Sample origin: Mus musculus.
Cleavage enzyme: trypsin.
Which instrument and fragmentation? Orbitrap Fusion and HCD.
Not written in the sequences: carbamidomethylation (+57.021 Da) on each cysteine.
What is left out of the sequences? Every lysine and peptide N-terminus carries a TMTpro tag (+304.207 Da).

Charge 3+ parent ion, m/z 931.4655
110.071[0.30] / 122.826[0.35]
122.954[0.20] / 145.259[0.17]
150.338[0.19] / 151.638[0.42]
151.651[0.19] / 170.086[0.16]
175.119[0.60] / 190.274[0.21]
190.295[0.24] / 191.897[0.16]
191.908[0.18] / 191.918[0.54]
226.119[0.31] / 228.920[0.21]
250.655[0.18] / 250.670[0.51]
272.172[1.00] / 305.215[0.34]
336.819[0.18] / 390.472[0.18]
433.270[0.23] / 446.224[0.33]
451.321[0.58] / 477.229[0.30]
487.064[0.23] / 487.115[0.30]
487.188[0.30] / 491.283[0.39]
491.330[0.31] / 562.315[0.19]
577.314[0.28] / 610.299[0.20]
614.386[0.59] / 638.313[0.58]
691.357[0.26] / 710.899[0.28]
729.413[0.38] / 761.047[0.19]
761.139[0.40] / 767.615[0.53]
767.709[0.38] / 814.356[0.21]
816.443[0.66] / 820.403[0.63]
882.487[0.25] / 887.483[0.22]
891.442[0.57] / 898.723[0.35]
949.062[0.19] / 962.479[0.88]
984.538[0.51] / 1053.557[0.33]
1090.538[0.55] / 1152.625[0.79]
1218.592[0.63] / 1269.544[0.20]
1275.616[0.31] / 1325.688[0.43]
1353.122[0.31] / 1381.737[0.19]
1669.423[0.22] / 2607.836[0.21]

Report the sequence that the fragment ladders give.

Taking the precursor at m/z 931.4655 with its charge of 3+, we get a neutral mass of 2791.375 Da.

y ions in order from the C-terminus, measured from water plus a proton (19.018):
y1 451.321: +432.303 = K(+304.21)
y2 614.386: +163.065 = Y
y3 729.413: +115.027 = D
y4 816.443: +87.030 = S
y5 887.483: +71.040 = A
y6 984.538: +97.055 = P
Mass difference, last y ion to MH+: 1807.84 = an unread stretch

b ions: N-terminus first, starting mass one proton (1.007):
b1 433.270: +432.263 = Q with the terminal +304.21
b2 562.315: +129.045 = E
b3 691.357: +129.042 = E
b4 820.403: +129.046 = E
b5 891.442: +71.039 = A
b6 962.479: +71.037 = A
b7 1090.538: +128.059 = Q
b8 1218.592: +128.054 = Q
b9 1275.616: +57.024 = G

Joining the ladders at b 1275.616 and y 984.538: 533.24 = an unread stretch

Partial sequence: QEEEAAQQG{533.24}PASDYK.

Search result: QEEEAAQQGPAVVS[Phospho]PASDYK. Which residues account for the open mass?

PAVVS[Phospho] weighs 533.225, for the gap of 533.24.
The whole peptide comes to 2791.356 Da, against 2791.375 measured.

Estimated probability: 0.99
Peak assignments: 226.12 -> int(GPA); 305.22 -> intact tag; 433.27 -> b1; 451.32 -> y1; 562.32 -> b2; 614.39 -> y2; 691.36 -> b3; 729.41 -> y3; 816.44 -> y4; 820.40 -> b4; 887.48 -> y5; 891.44 -> b5; 962.48 -> b6; 984.54 -> y6; 1053.56 -> y7-H3PO4; 1090.54 -> b7; 1152.63 -> y8-H3PO4; 1218.59 -> b8; 1275.62 -> b9